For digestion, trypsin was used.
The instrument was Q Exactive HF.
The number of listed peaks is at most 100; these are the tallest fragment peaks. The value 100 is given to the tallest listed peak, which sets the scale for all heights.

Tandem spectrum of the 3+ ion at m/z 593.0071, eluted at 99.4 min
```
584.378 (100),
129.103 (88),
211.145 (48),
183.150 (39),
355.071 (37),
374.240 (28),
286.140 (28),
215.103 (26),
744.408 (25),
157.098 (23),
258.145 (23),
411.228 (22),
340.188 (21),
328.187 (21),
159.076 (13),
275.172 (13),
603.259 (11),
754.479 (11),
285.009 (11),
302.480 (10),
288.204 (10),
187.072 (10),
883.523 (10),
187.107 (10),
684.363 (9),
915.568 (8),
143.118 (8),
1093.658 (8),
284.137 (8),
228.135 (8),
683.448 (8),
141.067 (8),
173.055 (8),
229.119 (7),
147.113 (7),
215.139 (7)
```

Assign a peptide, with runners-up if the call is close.
GDLGVELPLEAVPIVQK
Conf.: almost certain, 99%

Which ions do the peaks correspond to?
y1 (147.113) | y2 (275.172) | y3 (374.240) | y5 (584.378) | y6 (683.448) | y7 (754.479) | y8 (883.523) | y10 (1093.658) | b2 (173.055) | b3 (286.140) | b7 (684.363) | y1-H2O (129.103) | a3 (258.145) | int(ELP) (340.188)